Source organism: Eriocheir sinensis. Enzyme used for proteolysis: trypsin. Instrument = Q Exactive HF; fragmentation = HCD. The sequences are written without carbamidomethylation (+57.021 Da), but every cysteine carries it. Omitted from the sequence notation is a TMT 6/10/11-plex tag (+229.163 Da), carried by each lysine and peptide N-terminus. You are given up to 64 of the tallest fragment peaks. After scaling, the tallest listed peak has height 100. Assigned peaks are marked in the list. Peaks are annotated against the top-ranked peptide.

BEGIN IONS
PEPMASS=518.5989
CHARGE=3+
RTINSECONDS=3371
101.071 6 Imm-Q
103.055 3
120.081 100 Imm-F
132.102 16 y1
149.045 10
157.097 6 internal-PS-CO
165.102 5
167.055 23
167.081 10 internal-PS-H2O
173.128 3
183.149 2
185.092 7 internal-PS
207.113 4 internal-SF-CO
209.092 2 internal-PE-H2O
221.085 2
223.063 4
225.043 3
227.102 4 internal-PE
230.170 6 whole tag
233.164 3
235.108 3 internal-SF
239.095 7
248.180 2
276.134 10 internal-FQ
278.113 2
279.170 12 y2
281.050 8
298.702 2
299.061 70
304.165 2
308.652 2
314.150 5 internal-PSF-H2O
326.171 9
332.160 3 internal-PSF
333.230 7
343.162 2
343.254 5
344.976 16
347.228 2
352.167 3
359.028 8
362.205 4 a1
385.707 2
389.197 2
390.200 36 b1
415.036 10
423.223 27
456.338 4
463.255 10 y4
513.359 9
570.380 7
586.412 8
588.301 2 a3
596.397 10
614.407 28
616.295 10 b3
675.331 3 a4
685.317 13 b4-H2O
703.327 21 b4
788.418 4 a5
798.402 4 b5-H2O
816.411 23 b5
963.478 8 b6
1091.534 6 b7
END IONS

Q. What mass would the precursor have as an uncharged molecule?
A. (m/z − 1.00728) × 3 = 1552.775 Da.

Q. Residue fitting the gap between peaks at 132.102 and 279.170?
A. The spacing comes out at 147.068. That corresponds to phenylalanine (F), residue mass 147.068.

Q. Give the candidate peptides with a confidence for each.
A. CPESLFQPSFL
Est. probability: 99%